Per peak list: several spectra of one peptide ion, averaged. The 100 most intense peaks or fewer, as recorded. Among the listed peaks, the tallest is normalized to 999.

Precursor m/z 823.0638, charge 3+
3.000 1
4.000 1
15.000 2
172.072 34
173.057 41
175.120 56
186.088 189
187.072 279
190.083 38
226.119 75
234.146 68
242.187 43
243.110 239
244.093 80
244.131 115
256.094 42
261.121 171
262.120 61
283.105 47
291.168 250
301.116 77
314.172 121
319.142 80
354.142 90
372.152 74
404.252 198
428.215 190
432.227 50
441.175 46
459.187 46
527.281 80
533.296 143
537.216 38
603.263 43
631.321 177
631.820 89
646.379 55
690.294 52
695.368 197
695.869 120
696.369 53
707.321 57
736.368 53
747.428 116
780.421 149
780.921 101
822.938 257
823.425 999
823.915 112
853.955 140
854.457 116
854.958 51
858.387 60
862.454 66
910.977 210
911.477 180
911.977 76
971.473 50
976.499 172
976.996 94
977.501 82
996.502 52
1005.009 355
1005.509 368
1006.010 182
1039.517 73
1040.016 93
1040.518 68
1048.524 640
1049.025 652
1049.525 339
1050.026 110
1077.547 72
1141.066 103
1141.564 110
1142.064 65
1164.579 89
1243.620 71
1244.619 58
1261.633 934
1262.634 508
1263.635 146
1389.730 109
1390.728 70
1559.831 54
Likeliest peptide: ADGQSGMNFGLKPSTNDTIEIGSK (confidence 0.99)
PTMs: none | Chemical formula: C103H167N29O39S | Calculated monoisotopic mass: 2466.1697 Da
Peaks accounted for:
* 173.057 = internal DG
* 186.088 = internal GQ
* 187.072 = b(2)
* 234.146 = y(2)
* 242.187 = internal LK
* 244.093 = b(3)
* 262.120 = internal NF
* 291.168 = y(3)
* 301.116 = internal DGQ
* 319.142 = internal NFG
* 354.142 = b(4)-H2O
* 372.152 = b(4)
* 404.252 = y(4)
* 432.227 = internal NFGL
* 441.175 = b(5)-H2O
* 459.187 = b(5)
* 533.296 = y(5)
* 631.321 = y(12)²⁺
* 631.820 = y(12)²⁺ 13C
* 646.379 = y(6)
* 695.368 = y(13)²⁺
* 695.869 = y(13)²⁺ 13C
* 696.369 = y(13)²⁺ 13C2
* 747.428 = y(7)
* 780.421 = y(15)²⁺
* 780.921 = y(15)²⁺ 13C
* 853.955 = y(16)²⁺
* 854.457 = y(16)²⁺ 13C
* 854.958 = y(16)²⁺ 13C2
* 862.454 = y(8)
* 910.977 = y(17)²⁺
* 911.477 = y(17)²⁺ 13C
* 911.977 = y(17)²⁺ 13C2
* 976.499 = y(9)
* 977.501 = y(9) 13C
* 996.502 = y(19)-NH3²⁺
* 1005.009 = y(19)²⁺
* 1005.509 = y(19)²⁺ 13C
* 1006.010 = y(19)²⁺ 13C2
* 1039.517 = y(20)-H2O²⁺
* 1040.016 = y(20)-H2O²⁺ 13C
* 1040.518 = y(20)-H2O²⁺ 13C2
* 1048.524 = y(20)²⁺
* 1049.025 = y(20)²⁺ 13C
* 1049.525 = y(20)²⁺ 13C2
* 1050.026 = y(20)²⁺ 13C3
* 1077.547 = y(10)
* 1141.066 = y(22)²⁺
* 1141.564 = y(22)²⁺ 13C
* 1142.064 = y(22)²⁺ 13C2
* 1164.579 = y(11)
* 1243.620 = y(12)-H2O
* 1244.619 = y(12)-H2O 13C
* 1261.633 = y(12)
* 1262.634 = y(12) 13C
* 1263.635 = y(12) 13C2
* 1389.730 = y(13)
* 1390.728 = y(13) 13C
* 1559.831 = y(15)

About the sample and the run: organism=Escherichia coli. Fragmentation method: HCD.